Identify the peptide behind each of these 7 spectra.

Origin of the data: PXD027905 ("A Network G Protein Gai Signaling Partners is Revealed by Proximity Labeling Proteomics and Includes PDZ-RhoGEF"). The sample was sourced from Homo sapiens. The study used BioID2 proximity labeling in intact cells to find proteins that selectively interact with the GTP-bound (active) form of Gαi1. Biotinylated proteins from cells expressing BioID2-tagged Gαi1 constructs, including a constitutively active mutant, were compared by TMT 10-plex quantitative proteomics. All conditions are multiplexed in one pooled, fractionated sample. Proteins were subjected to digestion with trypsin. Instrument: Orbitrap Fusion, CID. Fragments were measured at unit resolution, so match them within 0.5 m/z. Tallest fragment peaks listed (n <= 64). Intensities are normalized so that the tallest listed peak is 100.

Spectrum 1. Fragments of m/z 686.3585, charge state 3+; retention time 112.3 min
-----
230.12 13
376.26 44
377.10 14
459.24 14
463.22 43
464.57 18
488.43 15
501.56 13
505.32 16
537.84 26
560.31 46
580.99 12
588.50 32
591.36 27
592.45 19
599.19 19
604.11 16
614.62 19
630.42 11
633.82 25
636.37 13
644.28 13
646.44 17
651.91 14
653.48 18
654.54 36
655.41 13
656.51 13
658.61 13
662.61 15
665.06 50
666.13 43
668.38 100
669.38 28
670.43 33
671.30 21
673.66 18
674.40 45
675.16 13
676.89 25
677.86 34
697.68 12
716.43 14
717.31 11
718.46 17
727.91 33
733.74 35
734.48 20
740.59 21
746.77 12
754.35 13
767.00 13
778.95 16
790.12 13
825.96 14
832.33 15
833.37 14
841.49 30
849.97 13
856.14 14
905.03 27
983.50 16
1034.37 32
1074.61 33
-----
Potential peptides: {"[+229.1629]-MEGEDALVTQYQSK[+229.1629]": 0.90}
Molecular formula: C83[13C]8H147N19[15N]2O30S | Theoretical neutral mass: 2056.0553 Da | Intensity explained: 24% | Precursor neutral mass: 2056.054 Da | Stretches of unproven order: M1-D5, A6-L7
Peak annotations: y1 at 376.26, y2 at 463.22, y3 at 591.36, y4 at 754.35, y6 at 983.50, y9++ at 633.82, b7++ at 488.43, b8 at 1074.61, b8++ at 537.84, b9++ at 588.50, b11++ at 733.74, b13++ at 841.49, y1 iso1 at 377.10

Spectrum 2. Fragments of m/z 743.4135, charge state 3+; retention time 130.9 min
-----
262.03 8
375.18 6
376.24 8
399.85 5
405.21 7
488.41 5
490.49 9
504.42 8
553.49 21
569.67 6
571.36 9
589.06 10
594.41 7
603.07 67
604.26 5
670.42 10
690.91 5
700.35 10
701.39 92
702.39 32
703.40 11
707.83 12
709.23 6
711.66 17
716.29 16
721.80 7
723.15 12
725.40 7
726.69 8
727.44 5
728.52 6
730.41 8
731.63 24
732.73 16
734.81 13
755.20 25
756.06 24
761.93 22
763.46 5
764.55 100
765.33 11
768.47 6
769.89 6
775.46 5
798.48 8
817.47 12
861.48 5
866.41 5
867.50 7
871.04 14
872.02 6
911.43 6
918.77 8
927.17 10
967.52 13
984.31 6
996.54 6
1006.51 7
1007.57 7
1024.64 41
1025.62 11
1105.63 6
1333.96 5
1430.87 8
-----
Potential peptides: {"[+229.1629]-ATGNQPPPLVGTYNTLLSR": 0.99}
Molecular formula: C96[13C]4H163N26[15N]O30 | Theoretical neutral mass: 2227.2164 Da | Intensity explained: 56% | Precursor neutral mass: 2227.219 Da | Stretches of unproven order: A1-Q5, P7-L9, N14-T15, S18-R19
Peak annotations: y2 at 262.03, y3 at 375.18, y4 at 488.41, y6 at 703.40, y7 at 866.41, y8 at 967.52, y9 at 1024.64, y13 at 1430.87, y13++ at 716.29, y14++ at 764.55, b5 at 701.39, b6 at 798.48, b9 at 1105.63, b10++ at 603.07, b13++ at 763.46, b15++ at 871.04, y5-H2O at 571.36, y9-H2O at 1006.51, b16-H2O++ at 918.77, a7 at 867.50, b9++ or y10-H2O++ at 553.49, b5 iso1 at 702.39, y9 iso1 at 1025.62

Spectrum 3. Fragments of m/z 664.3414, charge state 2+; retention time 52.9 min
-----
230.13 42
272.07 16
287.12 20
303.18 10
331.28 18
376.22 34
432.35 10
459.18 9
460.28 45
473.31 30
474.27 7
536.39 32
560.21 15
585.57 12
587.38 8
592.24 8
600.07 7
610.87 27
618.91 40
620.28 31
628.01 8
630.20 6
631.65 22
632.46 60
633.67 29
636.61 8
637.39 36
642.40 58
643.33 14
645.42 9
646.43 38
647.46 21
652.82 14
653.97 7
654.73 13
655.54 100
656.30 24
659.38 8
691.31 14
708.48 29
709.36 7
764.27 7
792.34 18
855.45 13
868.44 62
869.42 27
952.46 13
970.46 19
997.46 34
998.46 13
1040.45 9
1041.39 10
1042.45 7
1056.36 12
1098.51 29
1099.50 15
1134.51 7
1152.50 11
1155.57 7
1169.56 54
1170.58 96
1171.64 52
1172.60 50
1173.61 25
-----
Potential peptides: {"[+229.1629]-TEC[+57.0215]ATC[+57.0215]K[+229.1629]": 0.99}
Molecular formula: C48[13C]8H96N12[15N]2O18S2 | Theoretical neutral mass: 1326.6678 Da | Intensity explained: 35% | Precursor neutral mass: 1326.668 Da | Stretches of unproven order: none
Peak annotations: y1 at 376.22, y2 at 536.39, y3 at 637.39, y4 at 708.48, y5 at 868.44, y6 at 997.46, b1 at 331.28, b2 at 460.28, b3 at 620.28, b4 at 691.31, b5 at 792.34, b6 at 952.46, a1 at 303.18, a2 at 432.35, a3 at 592.24, p-H2O++ at 655.54, y4 iso1 at 709.36, y5 iso1 at 869.42, y6 iso1 at 998.46

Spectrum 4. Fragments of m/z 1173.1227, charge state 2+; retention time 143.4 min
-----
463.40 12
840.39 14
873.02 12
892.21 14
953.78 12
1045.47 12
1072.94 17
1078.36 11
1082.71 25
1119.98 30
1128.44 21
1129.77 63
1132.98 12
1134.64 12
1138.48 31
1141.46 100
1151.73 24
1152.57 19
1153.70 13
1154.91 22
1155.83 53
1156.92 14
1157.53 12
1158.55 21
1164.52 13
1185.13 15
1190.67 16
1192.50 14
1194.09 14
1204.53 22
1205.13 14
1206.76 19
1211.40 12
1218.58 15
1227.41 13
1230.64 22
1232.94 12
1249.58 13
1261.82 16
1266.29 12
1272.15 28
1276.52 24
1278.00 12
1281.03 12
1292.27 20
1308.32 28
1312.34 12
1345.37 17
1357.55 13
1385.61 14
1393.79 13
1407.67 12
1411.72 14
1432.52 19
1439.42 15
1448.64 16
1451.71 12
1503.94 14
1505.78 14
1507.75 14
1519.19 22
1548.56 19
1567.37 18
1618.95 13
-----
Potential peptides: {"[+229.1629]-QQLNNMSFAEIIMGYK[+229.1629]": 0.90}
Molecular formula: C99[13C]8H171N23[15N]2O29S2 | Theoretical neutral mass: 2344.2325 Da | Intensity explained: 9% | Precursor neutral mass: 2344.231 Da | Stretches of unproven order: Q1-S7, M13-K16
Peak annotations: y5 at 840.39, y6 at 953.78, y7 at 1082.71, b7 at 1045.47, b8 at 1192.50, b11 at 1505.78, b12 at 1618.95

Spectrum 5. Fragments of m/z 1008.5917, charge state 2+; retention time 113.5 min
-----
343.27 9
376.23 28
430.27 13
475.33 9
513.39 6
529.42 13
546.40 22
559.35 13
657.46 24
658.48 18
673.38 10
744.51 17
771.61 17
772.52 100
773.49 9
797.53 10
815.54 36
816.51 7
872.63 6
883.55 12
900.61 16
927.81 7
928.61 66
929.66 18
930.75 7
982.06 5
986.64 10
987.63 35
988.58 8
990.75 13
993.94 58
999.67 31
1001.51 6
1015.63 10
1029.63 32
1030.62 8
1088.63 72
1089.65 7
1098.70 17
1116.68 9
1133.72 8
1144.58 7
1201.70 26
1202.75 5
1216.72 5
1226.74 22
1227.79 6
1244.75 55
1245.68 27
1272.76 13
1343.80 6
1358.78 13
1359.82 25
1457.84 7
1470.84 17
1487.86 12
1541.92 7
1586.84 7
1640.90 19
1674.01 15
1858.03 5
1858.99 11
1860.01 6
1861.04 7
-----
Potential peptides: {"[+229.1629]-LSVQSAISTQPEAVK[+229.1629]": 0.99}
Molecular formula: C83[13C]8H156N20[15N]2O28 | Theoretical neutral mass: 2015.1669 Da | Intensity explained: 74% | Precursor neutral mass: 2015.169 Da | Stretches of unproven order: P11-E12
Peak annotations: y1 at 376.23, y2 at 475.33, y3 at 546.40, y5 at 772.52, y6 at 900.61, y7 at 1001.51, y8 at 1088.63, y9 at 1201.70, y10 at 1272.76, y11 at 1359.82, y12 at 1487.86, y13 at 1586.84, y14 at 1674.01, b1 at 343.27, b2 at 430.27, b3 at 529.42, b4 at 657.46, b5 at 744.51, b6 at 815.54, b7 at 928.61, b8 at 1015.63, b9 at 1116.68, b10 at 1244.75, b12 at 1470.84, b13 at 1541.92, b14 at 1640.90, y6-NH3 at 883.55, b6-H2O at 797.53, b9-H2O at 1098.70, b10-H2O at 1226.74, a8 at 987.63, a10 at 1216.72, p-H2O++ at 999.67, y5 iso1 at 773.49, b6 iso1 at 816.51, b7 iso1 at 929.66, y8 iso1 at 1089.65, y9 iso1 at 1202.75, b10 iso1 at 1245.68

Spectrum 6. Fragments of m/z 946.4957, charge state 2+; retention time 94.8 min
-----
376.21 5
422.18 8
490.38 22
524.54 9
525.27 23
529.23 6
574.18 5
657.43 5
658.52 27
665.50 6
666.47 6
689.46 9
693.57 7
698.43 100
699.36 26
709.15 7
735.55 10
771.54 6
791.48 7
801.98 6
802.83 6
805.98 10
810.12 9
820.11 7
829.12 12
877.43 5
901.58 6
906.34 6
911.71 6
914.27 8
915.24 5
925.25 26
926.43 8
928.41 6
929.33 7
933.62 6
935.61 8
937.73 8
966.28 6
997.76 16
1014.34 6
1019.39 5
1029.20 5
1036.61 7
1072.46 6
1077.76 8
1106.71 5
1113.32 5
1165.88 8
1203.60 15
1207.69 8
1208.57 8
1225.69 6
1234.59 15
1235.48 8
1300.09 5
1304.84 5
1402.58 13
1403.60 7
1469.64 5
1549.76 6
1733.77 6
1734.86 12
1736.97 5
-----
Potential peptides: {"[+229.1629]-AIEDISQGC[+57.0215]PESK[+229.1629]": 0.90}
Molecular formula: C74[13C]8H136N18[15N]2O28S | Theoretical neutral mass: 1890.9763 Da | Intensity explained: 19% | Precursor neutral mass: 1890.977 Da | Stretches of unproven order: A1-D4, S6-Q7, G8-C9, P10-S12
Peak annotations: y1 at 376.21, y4 at 689.46, y6 at 906.34, y9 at 1234.59, b4 at 658.52, b5 at 771.54, b9 at 1203.60, b3-H2O at 525.27, p-H2O++ at 937.73, y9 iso1 at 1235.48

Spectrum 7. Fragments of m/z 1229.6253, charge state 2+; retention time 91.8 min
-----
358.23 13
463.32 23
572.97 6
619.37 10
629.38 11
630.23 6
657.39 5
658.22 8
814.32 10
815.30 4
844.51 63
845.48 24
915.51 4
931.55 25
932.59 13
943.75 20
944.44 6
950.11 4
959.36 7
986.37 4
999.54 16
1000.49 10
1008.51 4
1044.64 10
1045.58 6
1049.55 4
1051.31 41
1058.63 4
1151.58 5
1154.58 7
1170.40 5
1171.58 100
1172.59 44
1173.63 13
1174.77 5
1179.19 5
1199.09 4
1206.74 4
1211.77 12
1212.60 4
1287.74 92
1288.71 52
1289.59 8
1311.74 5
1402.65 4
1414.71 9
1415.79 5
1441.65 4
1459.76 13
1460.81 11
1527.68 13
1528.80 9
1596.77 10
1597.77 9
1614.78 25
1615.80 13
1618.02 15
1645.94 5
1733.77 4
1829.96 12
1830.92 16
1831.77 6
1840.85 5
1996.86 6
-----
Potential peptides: {"[+229.1629]-QPSSPSGEGDGGELSPQGVSK[+229.1629]": 0.99}
Molecular formula: C97[13C]8H170N26[15N]2O39 | Theoretical neutral mass: 2457.2389 Da | Intensity explained: 81% | Precursor neutral mass: 2457.236 Da | Stretches of unproven order: P2-S4, P5-S6, G7-E8, P16-Q17, G18-V19, S20-K21
Peak annotations: y2 at 463.32, y4 at 619.37, y6 at 844.51, y7 at 931.55, y8 at 1044.64, y9 at 1173.63, y11 at 1287.74, y12 at 1402.65, y13 at 1459.76, y15 at 1645.94, y17 at 1829.96, y17++ at 915.51, y20++ at 1051.31, b1 at 358.23, b4 at 629.38, b8 at 999.54, b10 at 1171.58, b13 at 1414.71, b14 at 1527.68, b15 at 1614.78, y13-H2O at 1441.65, y18-H2O++ at 950.11, b10-NH3 at 1154.58, b15-H2O at 1596.77, b4 iso1 at 630.23, y6 iso1 at 845.48, y7 iso1 at 932.59, b8 iso1 at 1000.49, y8 iso1 at 1045.58, b10 iso1 at 1172.59, y9 iso1 at 1174.77, y11 iso1 at 1288.71, b13 iso1 at 1415.79, y13 iso1 at 1460.81, b14 iso1 at 1528.80, b15 iso1 at 1615.80, y17 iso1 at 1830.92